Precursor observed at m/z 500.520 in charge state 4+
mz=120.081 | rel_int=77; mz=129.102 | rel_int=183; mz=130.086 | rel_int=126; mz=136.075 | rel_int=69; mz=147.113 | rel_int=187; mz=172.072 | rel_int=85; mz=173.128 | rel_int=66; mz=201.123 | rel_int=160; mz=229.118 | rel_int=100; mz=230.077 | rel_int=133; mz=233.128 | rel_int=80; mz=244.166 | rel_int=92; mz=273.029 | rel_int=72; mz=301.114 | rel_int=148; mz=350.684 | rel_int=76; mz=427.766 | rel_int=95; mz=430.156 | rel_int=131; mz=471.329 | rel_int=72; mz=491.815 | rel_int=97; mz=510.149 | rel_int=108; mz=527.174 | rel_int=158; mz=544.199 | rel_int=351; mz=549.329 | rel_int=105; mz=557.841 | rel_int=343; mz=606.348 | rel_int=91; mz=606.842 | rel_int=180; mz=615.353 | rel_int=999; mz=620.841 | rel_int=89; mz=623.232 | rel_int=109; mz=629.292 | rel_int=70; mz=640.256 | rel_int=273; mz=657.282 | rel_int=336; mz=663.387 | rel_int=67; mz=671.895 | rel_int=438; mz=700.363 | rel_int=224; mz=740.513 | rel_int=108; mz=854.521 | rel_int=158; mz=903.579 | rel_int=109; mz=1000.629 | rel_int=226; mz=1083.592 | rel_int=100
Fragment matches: 129.102 is y1-18, 130.086 is y1-17, 136.075 is immonium Y, 147.113 is y1, 172.072 is b2, 201.123 is ID-28 internal, 229.118 is ID internal, 230.077 is DN internal, 301.114 is b3, 430.156 is b4, 471.329 is y4, 527.174 is b5-17, 544.199 is b5, 549.329 is y9-17^2+, 557.841 is y9^2+, 606.348 is y10-18^2+, 606.842 is y10-17^2+, 615.353 is y10^2+, 629.292 is a6, 640.256 is b6-17, 657.282 is b6, 663.387 is y11-17^2+, 671.895 is y11^2+, 740.513 is y6, 903.579 is y7, 1000.629 is y8
Hits:
* NGEENIIDNPYLRPVKK (99%)
Mods: none
Calculated monoisotopic mass: 1998.0534 Da
Taxon: Homo sapiens
Neutral mass: 1998.051 Da

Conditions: Source species: Homo sapiens. The digestion used trypsin. Precursors were fragmented using HCD.